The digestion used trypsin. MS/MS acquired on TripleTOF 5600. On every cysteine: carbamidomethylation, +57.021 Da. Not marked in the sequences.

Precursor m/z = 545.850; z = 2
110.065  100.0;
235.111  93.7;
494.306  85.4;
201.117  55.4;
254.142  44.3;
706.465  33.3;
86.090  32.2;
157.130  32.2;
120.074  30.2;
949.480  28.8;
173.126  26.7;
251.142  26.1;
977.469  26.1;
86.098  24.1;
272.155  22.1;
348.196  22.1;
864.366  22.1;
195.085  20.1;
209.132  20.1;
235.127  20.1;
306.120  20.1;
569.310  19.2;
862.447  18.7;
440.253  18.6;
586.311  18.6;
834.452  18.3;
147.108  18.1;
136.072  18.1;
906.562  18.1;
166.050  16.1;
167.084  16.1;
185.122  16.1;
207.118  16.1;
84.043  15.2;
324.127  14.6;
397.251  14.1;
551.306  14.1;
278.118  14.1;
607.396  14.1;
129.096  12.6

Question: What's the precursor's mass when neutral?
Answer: With 1.00728 as the proton mass, (m/z − 1.00728) × 2 = 1089.685 Da.

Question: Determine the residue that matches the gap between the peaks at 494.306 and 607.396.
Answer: The residue matching the gap of 113.090 is leucine or isoleucine (L/I), residue mass 113.084.

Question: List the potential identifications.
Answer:
1. ALSLVLPHLK (high)

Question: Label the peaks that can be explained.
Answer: [(494.306, "y4+"), (706.465, "y6+"), (86.098, "L/I immonium"), (906.562, "y8+"), (397.251, "y3+"), (607.396, "y5+")]

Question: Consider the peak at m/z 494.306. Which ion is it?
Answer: m/z 494.306 is identified as y4+, representing the last 4 residues (PHLK), charge 1+.

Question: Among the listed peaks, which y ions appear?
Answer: y3, y4, y5, y6 and y8.